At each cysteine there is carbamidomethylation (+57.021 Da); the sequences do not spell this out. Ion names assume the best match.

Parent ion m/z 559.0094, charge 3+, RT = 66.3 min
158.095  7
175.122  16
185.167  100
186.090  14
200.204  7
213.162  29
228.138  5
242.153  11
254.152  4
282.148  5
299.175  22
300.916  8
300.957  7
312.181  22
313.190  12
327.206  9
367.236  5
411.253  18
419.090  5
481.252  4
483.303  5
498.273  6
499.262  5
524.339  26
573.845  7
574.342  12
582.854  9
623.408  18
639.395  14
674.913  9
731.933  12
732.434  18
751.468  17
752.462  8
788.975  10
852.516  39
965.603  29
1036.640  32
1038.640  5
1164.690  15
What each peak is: y(1) +R (175.12); y(2) +H (312.18); y(3) +V (411.25); y(4) +L (524.34); y(5) +V (623.41); y(6) +Q (751.47); y(7) +T (852.52); y(8) +L (965.60); y(8)++ (483.30); y(9) +A (1036.64); y(10) +Q (1164.69); y(10)++ (582.85); y(12)++ +AL (674.91); y(13)++ +N (731.93); b(2) +VL (213.16); b(3) +N (327.21); b(6) +ALQ (639.40); y(1)-NH3 (158.10); y(10)-H2O++ (573.85); y(10)-NH3++ (574.34); a(2) (185.17); int. NA (186.09); int. LN (228.14); int. LQ (242.15); int. LNA (299.18); int. ALQ (313.19); y(13)++ M+1 (732.43)
Hits: {"VLNALQALTQVLVHR": "high"}
Mods: none
Elemental formula: C75H131N23O20
Precursor error: +7.3 ppm
Explained intensity: 87%
Bond coverage: 12 of 14
From protein: RNA-binding protein KhpB (khpB, A0AAW8REP2)
Residues: 142-156
Taxon: Carnobacterium divergens

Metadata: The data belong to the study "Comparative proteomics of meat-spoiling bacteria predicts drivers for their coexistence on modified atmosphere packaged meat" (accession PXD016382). Conditions of this sample: material: bacterial cells; medium: meat simulation medium; time: exponential growth phase. The protease used was trypsin. Peptides were fragmented with HCD and the spectra were recorded on Q Exactive HF-X.